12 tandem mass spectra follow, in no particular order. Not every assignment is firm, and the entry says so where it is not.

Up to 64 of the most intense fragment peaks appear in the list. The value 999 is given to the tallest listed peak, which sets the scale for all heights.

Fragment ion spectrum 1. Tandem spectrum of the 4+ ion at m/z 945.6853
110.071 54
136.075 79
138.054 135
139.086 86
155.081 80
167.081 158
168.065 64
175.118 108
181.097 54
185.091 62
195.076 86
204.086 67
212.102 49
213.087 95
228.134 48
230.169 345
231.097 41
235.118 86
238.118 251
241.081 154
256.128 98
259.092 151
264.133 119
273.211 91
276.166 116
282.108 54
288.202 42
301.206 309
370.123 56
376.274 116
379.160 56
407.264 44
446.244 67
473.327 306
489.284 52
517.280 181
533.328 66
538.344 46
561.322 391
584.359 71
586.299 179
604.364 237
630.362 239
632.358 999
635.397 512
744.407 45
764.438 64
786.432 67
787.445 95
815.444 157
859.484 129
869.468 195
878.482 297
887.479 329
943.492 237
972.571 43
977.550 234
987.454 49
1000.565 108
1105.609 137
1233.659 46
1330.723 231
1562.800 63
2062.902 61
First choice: (+229.16)-APYAPGTLPDS(+79.97)PPDSGSEAYS(+79.97)PQQVNEPHLLR, probability 55% / (+229.16)-APYAPGTLPDSPPDSGS(+79.97)EAYS(+79.97)PQQVNEPHLLR, probability 15% / (+229.16)-APYAPGTLPDSPPDS(+79.97)GSEAYS(+79.97)PQQVNEPHLLR, probability 15% / another sequence or form, probability 15%
Fragment matches for the first candidate: 110.071 = imm. H, 136.075 = imm. Y, 155.081 = PG internal, 175.118 = y1, 185.091 = PD-28 internal, 213.087 = PD internal, 228.134 = QV internal, 230.169 = whole tag, 235.118 = PH internal, 238.118 = PGT-18 internal, 256.128 = PGT internal, 273.211 = a1, 288.202 = y2, 301.206 = b1, 489.284 = y8(2+), 533.328 = a3, 538.344 = y4, 561.322 = b3, 604.364 = a4, 632.358 = b4, 635.397 = y5, 764.438 = y6, 786.432 = b6, 859.484 = a7, 869.468 = b7-18, 878.482 = y7, 887.479 = b7, 972.571 = a8, 977.550 = y8, 1000.565 = b8, 1105.609 = y9, 1233.659 = y10, 1330.723 = y11, 1562.800 = y13-98

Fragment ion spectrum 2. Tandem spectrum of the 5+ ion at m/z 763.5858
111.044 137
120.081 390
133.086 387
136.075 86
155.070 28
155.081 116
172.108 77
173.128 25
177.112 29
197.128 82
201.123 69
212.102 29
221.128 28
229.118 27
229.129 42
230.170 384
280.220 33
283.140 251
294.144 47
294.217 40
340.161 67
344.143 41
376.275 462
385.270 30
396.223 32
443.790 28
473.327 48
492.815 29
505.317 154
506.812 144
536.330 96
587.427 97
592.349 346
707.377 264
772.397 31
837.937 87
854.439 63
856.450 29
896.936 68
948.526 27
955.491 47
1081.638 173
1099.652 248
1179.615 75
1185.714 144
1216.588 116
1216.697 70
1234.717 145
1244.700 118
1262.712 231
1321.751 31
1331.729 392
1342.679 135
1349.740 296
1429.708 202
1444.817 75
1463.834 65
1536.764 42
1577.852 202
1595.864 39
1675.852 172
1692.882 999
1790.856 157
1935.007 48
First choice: (+229.16)-K(+229.16)IS(+79.97)ENSYSLDDLEIGPGQLSSSTFDSEK(+229.16), probability 99%
Modified residues: a TMT 6/10/11-plex tag on the N-terminus, a TMT 6/10/11-plex tag on K1, phosphorylation on S3 and a TMT 6/10/11-plex tag on K28; Formula: C154[13C]12H265N35[15N]3O61P; Residues the ladder does not order: I2-D11, L12-L19
Fragment matches: 120.081 = imm. F, 136.075 = imm. Y, 155.081 = GP internal, 173.128 = SL-28 internal, 201.123 = SL internal, 212.102 = GPG internal, 229.118 = LD internal, 230.170 = whole tag, 283.140 = PGQ internal, 294.217 = b1(2+), 340.161 = GPGQ internal, 344.143 = LDD internal, 376.275 = y1, 385.270 = b3-98(2+), 396.223 = PGQL internal, 505.317 = y2, 506.812 = b5-98(2+), 587.427 = b1, 592.349 = y3, 707.377 = y4, 772.397 = b9-17(2+), 854.439 = y5, 955.491 = y6, 1099.652 = b6-98, 1179.615 = b6-18, 1216.588 = y9, 1262.712 = b7-98, 1342.679 = b7-18, 1349.740 = b8-98, 1429.708 = b8-18, 1577.852 = b10-98, 1692.882 = b11-98, 1790.856 = b11, 1935.007 = b13-98

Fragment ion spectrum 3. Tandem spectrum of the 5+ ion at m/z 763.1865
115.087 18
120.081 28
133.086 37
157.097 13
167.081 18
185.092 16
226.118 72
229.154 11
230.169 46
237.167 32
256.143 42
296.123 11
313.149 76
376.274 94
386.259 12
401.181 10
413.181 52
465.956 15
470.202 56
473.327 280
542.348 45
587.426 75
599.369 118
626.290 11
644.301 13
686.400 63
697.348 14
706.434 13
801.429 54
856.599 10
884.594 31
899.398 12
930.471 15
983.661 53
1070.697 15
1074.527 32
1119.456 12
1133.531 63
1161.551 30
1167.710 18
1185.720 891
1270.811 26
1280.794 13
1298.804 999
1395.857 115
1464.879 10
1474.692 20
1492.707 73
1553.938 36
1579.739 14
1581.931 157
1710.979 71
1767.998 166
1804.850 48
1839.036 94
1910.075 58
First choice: (+229.16)-K(+229.16)PSLVSDLPWEGAAPQSPSFSGSEDSGS(+79.97)PK(+229.16), probability 99%
Modified residues: a TMT 6/10/11-plex tag on the N-terminus, a TMT 6/10/11-plex tag on K1, phosphorylation on S28 and a TMT 6/10/11-plex tag on K30; Formula: C157[13C]12H263N37[15N]3O57P; Residues the ladder does not order: P2-S3, P15-E24, D25-S26, G27-S28
Fragment matches: 120.081 = imm. F, 157.097 = PS-28 internal, 167.081 = PS-18 internal, 185.092 = PS internal, 226.118 = PQ internal, 230.169 = whole tag, 237.167 = y2(2+), 313.149 = PQS internal, 376.274 = y1, 386.259 = b3(2+), 413.181 = PWE internal, 470.202 = PWEG internal, 473.327 = y2, 542.348 = y3-98, 587.426 = b1, 599.369 = y4-98, 644.301 = PQSPSF internal, 686.400 = y5-98, 697.348 = y4, 801.429 = y6-98, 856.599 = a4, 884.594 = b4, 899.398 = y6, 930.471 = y7-98, 983.661 = b5, 1070.697 = b6, 1074.527 = y9-98, 1161.551 = y10-98, 1167.710 = b7-18, 1185.720 = b7, 1270.811 = a8, 1280.794 = b8-18, 1298.804 = b8, 1395.857 = b9, 1492.707 = y13-98, 1553.938 = a10, 1579.739 = y14-98, 1581.931 = b10, 1710.979 = b11, 1767.998 = b12, 1804.850 = y16-98, 1839.036 = b13, 1910.075 = b14

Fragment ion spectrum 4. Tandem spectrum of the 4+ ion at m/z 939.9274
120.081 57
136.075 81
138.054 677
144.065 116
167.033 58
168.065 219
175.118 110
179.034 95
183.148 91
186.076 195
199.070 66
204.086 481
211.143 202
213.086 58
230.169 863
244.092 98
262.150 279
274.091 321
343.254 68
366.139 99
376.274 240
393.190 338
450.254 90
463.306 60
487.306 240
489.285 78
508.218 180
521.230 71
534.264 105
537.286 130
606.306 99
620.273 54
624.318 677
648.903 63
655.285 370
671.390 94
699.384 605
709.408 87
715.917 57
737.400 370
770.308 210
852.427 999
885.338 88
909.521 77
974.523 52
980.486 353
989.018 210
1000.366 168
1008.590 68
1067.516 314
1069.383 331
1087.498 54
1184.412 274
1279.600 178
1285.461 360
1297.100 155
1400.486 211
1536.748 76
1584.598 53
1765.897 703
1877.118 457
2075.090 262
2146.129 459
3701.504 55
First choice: (+229.16)-GYSSLDQSPDEK(+229.16)PLVALDTDS(+79.97)DDDFDMSR, probability 99%
Modified residues: a TMT 6/10/11-plex tag on the N-terminus, a TMT 6/10/11-plex tag on K12 and phosphorylation on S21; Formula: C150[13C]8H245N36[15N]2O63PS; Residues the ladder does not order: G1-Y2, P9-D10, E11-K12, P13-V15, L17-S21
Fragment matches: 120.081 = imm. F, 136.075 = imm. Y, 175.118 = y1, 183.148 = PL-28 internal, 211.143 = PL internal, 213.086 = PD internal, 230.169 = whole tag, 244.092 = DQ internal, 262.150 = y2, 393.190 = y3, 450.254 = b2, 487.306 = EK(+229.16) internal, 508.218 = y4, 537.286 = b3, 606.306 = b4-18, 624.318 = b4, 655.285 = y5, 699.384 = PDEK(+229.16) internal, 709.408 = a5, 737.400 = b5, 770.308 = y6, 852.427 = b6, 885.338 = y7, 909.521 = PDEK(+229.16)PL internal, 980.486 = b7, 1000.366 = y8, 1067.516 = b8, 1069.383 = y9-98, 1184.412 = y10-98, 1279.600 = b10, 1285.461 = y11-98, 1400.486 = y12-98, 1584.598 = y14-98, 1765.897 = b12, 2075.090 = b15, 2146.129 = b16

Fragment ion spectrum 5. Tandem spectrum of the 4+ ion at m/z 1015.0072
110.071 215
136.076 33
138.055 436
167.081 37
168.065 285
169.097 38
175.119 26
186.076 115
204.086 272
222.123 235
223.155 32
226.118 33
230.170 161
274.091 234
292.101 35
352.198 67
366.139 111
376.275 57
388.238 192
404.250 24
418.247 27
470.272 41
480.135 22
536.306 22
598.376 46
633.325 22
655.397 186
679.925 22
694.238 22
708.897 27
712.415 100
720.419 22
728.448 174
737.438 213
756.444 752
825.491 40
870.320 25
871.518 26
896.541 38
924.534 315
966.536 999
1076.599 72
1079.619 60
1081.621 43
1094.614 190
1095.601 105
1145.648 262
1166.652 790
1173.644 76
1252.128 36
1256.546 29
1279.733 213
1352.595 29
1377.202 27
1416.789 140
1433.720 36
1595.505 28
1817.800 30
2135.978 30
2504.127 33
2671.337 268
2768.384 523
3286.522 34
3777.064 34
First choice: (+229.16)-GTPLGTPATS(+79.97)PPPAPLC(+57.02)HSDDYVHISLPQATVTPPR, probability 80% / (+229.16)-GTPLGTPAT(+79.97)SPPPAPLC(+57.02)HSDDYVHISLPQATVTPPR, probability 10%
Fragment matches for the first candidate: 110.071 = imm. H, 136.076 = imm. Y, 169.097 = PA internal, 175.119 = y1, 226.118 = PQ internal, 230.170 = whole tag, 352.198 = y3-17, 388.238 = b2, 470.272 = y4, 598.376 = b4, 655.397 = b5, 708.897 = y13(2+), 728.448 = a6, 756.444 = b6, 896.541 = a8, 924.534 = b8, 966.536 = y9, 1079.619 = y10, 1094.614 = b10-98, 1166.652 = y11, 1252.128 = y22(2+), 1279.733 = y12, 1416.789 = y13, 2671.337 = y24, 2768.384 = y25

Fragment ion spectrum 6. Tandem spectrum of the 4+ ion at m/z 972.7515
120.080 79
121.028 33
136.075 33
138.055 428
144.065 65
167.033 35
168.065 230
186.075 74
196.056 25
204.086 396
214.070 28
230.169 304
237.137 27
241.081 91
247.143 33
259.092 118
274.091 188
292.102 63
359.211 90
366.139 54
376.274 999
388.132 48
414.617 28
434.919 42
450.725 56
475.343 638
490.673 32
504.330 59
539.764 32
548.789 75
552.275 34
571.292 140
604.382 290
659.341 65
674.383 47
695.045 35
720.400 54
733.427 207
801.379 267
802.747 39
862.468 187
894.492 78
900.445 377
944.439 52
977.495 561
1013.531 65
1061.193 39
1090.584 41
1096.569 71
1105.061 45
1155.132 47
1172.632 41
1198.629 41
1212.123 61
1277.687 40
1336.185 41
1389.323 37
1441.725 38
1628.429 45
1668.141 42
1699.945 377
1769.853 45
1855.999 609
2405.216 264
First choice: (+229.16)-EPDTEVIT(+79.97)VEK(+229.16)SSPATSLFVELDEEEVK(+229.16), probability 45% / (+229.16)-EPDTEVITVEK(+229.16)SS(+79.97)PATSLFVELDEEEVK(+229.16), probability 35% / (+229.16)-EPDTEVITVEK(+229.16)S(+79.97)SPATSLFVELDEEEVK(+229.16), probability 5% / (+229.16)-EPDTEVITVEK(+229.16)SSPAT(+79.97)SLFVELDEEEVK(+229.16), probability 5%
Fragment matches for the first candidate: 120.080 = imm. F, 230.169 = whole tag, 241.081 = EE-18 internal, 247.143 = FV internal, 259.092 = EE internal, 359.211 = b1, 376.274 = y1, 388.132 = EEE internal, 475.343 = y2, 571.292 = b3, 604.382 = y3, 733.427 = y4, 801.379 = b5, 862.468 = y5, 900.445 = b6, 977.495 = y6, 1013.531 = b7, 1090.584 = y7, 1096.569 = b8-98, 1212.123 = b18(2+), 1855.999 = b13-98, 2405.216 = b18-18

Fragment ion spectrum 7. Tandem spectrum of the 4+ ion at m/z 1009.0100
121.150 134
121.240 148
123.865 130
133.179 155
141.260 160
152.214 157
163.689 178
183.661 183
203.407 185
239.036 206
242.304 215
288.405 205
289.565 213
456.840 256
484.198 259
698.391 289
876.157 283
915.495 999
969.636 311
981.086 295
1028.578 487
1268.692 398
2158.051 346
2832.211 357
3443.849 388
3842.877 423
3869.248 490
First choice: (+229.16)-LQDISELLATGAGLSESEAEPDGDHNITELPQAVAGR, probability 60% / another sequence or form, probability 40%
Fragment matches: 698.391 = y7, 915.495 = b6, 1028.578 = b7, 1268.692 = y12

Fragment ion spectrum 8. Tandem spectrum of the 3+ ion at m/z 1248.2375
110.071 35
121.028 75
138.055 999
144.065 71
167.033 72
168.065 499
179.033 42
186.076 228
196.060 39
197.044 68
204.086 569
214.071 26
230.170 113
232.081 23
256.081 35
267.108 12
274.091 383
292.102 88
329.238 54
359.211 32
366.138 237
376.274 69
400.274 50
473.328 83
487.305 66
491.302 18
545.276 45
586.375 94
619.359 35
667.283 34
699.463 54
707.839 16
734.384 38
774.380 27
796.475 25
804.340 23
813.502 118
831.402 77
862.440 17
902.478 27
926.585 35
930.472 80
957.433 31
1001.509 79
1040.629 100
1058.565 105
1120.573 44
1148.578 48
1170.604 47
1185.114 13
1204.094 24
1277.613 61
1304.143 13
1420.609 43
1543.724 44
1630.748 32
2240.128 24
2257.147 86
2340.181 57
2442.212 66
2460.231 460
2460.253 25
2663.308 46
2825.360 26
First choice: (+229.16)-EGETQGVAFEHESPADFQNSQS(+79.97)PVQDQDK(+229.16), probability 80% / (+229.16)-EGETQGVAFEHESPADFQNS(+79.97)QSPVQDQDK(+229.16), probability 10%
Fragment matches for the first candidate: 110.071 = imm. H, 230.170 = whole tag, 359.211 = b1, 376.274 = y1, 491.302 = y2, 545.276 = b3, 619.359 = y3, 707.839 = b11(2+), 734.384 = y4, 774.380 = b5, 831.402 = b6, 862.440 = y5, 902.478 = a7, 930.472 = b7, 957.433 = b16(2+), 1001.509 = b8, 1058.565 = y7, 1120.573 = a9, 1148.578 = b9, 1277.613 = b10, 1543.724 = b12, 1630.748 = b13

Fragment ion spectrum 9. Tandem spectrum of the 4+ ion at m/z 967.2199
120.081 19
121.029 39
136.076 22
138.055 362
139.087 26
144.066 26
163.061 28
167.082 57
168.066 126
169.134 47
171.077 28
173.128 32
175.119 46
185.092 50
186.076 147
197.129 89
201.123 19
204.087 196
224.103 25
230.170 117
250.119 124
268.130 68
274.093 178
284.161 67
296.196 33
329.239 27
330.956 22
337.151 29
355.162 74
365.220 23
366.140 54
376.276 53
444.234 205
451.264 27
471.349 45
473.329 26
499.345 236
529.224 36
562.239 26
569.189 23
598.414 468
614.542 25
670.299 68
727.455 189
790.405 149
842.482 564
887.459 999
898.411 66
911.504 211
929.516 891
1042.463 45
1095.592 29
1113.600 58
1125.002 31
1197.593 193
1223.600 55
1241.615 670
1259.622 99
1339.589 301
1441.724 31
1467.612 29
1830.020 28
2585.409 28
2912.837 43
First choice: (+229.16)-VGLVEDSPSTAGDGDDSPVVSLTVPSTS(+79.97)PPSSSGLSR, probability 55% / (+229.16)-VGLVEDSPSTAGDGDDSPVVSLTVPS(+79.97)TSPPSSSGLSR, probability 20% / (+229.16)-VGLVEDSPSTAGDGDDSPVVSLTVPST(+79.97)SPPSSSGLSR, probability 15%
Fragment matches for the first candidate: 167.082 = SP-18 internal, 169.134 = PV-28 internal, 173.128 = SL-28 internal, 175.119 = y1, 185.092 = SP internal, 197.129 = PV internal, 201.123 = SL internal, 230.170 = whole tag, 284.161 = SPV internal, 296.196 = PVV internal, 329.239 = b1, 444.234 = y9(2+), 471.349 = a3, 499.345 = b3, 529.224 = PSTAGD internal, 598.414 = b4, 670.299 = y13(2+), 727.455 = b5, 790.405 = y8, 842.482 = b6, 887.459 = y9, 911.504 = b7-18, 929.516 = b7, 1095.592 = b9-18, 1113.600 = b9, 1241.615 = y13-98, 1339.589 = y13, 1441.724 = y15-98

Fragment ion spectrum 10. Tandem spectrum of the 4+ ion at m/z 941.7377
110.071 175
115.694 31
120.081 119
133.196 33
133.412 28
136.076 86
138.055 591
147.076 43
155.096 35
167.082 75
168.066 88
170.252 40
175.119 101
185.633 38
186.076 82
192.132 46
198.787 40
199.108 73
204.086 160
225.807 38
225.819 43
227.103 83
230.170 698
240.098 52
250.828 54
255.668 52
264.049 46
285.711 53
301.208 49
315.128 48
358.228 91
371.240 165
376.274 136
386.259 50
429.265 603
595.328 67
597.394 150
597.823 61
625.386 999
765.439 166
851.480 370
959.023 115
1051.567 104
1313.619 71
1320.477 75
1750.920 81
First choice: (+229.16)-AGAPVPEPPK(+229.16)EEQQQALEQFAAAAAHST(+79.97)PVR, probability 65% / (+229.16)-AGAPVPEPPK(+229.16)EEQQQALEQFAAAAAHS(+79.97)TPVR, probability 25%
Fragment matches for the first candidate: 110.071 = imm. H, 120.081 = imm. F, 175.119 = y1, 199.108 = PE-28 internal, 227.103 = PE internal, 230.170 = whole tag, 301.208 = b1, 358.228 = b2, 371.240 = y3, 429.265 = b3, 597.394 = a5, 625.386 = b5, 851.480 = b7, 959.023 = b14(2+)

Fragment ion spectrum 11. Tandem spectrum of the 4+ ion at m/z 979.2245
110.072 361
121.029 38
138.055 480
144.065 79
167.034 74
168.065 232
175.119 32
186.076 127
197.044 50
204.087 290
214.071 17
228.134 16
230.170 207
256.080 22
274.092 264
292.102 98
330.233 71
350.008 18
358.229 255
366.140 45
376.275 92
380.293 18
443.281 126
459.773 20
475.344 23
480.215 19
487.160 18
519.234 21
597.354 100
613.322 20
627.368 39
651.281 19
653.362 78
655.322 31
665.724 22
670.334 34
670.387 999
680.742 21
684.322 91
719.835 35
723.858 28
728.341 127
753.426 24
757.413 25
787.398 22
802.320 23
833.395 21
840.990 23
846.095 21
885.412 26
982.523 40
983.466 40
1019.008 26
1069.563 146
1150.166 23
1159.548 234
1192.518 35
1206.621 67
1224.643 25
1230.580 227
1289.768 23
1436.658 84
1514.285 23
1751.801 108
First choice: (+229.16)-QPTAEGSGSDAHSVESLTAQNLSLHSGTAT(+79.97)PPLTSR, probability 85% / another sequence or form, probability 15%
Modified residues: a TMT 6/10/11-plex tag on the N-terminus and phosphorylation on T30; Formula: C157[13C]4H263N47[15N]O63P; Residues the ladder does not order: P2-A4, E5-D10, S13-S16, L17-T30, P31-S35
Fragment matches: 110.072 = imm. H, 175.119 = y1, 228.134 = NL internal, 230.170 = whole tag, 330.233 = a1, 358.229 = b1, 627.368 = b4, 653.362 = y6-17, 670.387 = y6, 684.322 = b12(2+), 753.426 = y7-98, 833.395 = y7-18, 885.412 = b16(2+), 982.523 = y10-98, 983.466 = b18-18(2+), 1069.563 = y11-98, 1159.548 = b10, 1206.621 = y12-98, 1230.580 = b11, 1436.658 = b13-18, 1751.801 = b16-18

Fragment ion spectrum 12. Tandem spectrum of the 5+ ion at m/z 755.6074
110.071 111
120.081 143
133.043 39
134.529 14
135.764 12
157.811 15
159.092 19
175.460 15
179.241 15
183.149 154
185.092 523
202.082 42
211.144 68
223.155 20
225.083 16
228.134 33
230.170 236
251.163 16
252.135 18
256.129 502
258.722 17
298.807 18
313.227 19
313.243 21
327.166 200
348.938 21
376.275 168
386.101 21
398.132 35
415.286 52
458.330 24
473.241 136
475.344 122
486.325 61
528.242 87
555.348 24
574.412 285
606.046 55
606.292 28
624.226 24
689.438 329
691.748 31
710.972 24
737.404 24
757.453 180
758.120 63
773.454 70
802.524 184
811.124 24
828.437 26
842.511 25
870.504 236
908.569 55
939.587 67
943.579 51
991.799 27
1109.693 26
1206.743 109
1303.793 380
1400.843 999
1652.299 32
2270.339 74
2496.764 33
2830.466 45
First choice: (+42.01)-AAAANSGSSLPLFDC(+57.02)PTWAGK(+229.16)PPPGLHLDVVK(+229.16), probability 99%
Modified residues: acetylation on the N-terminus, carbamidomethylation on C15, a TMT 6/10/11-plex tag on K21 and a TMT 6/10/11-plex tag on K32; Formula: C166[13C]8H271N41[15N]2O48S; Residues the ladder does not order: A1-A2, N5-S6, G7-C15, P16-W18, A19-K21, G25-L26
Fragment matches: 110.071 = imm. H, 120.081 = imm. F, 133.043 = imm. C(cam), 159.092 = imm. W, 183.149 = LP-28 internal, 185.092 = b2, 202.082 = NS internal, 211.144 = LP internal, 228.134 = a3, 230.170 = whole tag, 252.135 = PPG internal, 256.129 = b3, 327.166 = b4, 376.275 = y1, 415.286 = GK(+229.16) internal, 473.241 = PLFD internal, 475.344 = y2, 486.325 = AGK(+229.16) internal, 528.242 = b6, 555.348 = y8(2+), 574.412 = y3, 689.438 = y4, 757.453 = y17(3+), 802.524 = y5, 870.504 = PTWAGK(+229.16) internal, 939.587 = y6, 943.579 = y14(2+), 1109.693 = y8, 1206.743 = y9, 1303.793 = y10, 1400.843 = y11, 2270.339 = y17

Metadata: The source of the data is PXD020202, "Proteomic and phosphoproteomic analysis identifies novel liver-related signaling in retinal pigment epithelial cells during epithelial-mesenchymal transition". Taxonomy: Homo sapiens. Digested with trypsin. Acquired on Q Exactive. Fragment m/z values are singly charged equivalents where a charge could be assigned, and as recorded otherwise.